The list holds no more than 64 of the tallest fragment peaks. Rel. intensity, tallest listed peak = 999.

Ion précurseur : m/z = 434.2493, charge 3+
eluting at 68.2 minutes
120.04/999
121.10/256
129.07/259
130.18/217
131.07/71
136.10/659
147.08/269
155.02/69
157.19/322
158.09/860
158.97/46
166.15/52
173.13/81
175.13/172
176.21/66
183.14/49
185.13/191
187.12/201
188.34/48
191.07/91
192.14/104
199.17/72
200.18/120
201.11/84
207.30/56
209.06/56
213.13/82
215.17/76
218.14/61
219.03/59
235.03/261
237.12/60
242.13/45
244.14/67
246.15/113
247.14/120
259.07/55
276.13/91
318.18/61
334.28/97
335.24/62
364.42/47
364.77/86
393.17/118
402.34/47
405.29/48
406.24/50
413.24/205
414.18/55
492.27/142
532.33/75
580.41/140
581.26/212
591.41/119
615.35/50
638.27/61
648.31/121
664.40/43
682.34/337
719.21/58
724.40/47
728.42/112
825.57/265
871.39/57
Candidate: LAGAYPHVVFVK, high
Formula: C64H97N15O14; Mass error: -6.0 ppm; Explained intensity: 44%; Backbone bonds with an ion: 9 of 11; Protein: Thioredoxin domain-containing protein (AB1Y20_021831, A0AB34JMF6); Position in protein: 46-57
Fragment annotation: 120.04 (Imm-F) | 136.10 (Imm-Y) | 157.19 (a2) | 147.08 (y1) | 825.57 (y7) | 129.07 (y1-H2O) | 413.24 (y7++) | 185.13 (b2) | 492.27 (y4) | 591.41 (y5) | 393.17 (y3) | 246.15 (y2) | 728.42 (y6) | 276.13 (y7+++) | 364.77 (y6++) | 405.29 (b8++) | 242.13 (b3)

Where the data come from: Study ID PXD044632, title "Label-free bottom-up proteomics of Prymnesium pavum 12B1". Species: Prymnesium parvum. The sample: strain: 12B1; material: lyophilized cell pellet; extract: tryptic peptides (urea/SDS lysate). Proteins were cut into peptides with trypsin. Recorded with HCD fragmentation (instrument: Orbitrap Fusion). Fragment tolerance: 0.5 m/z.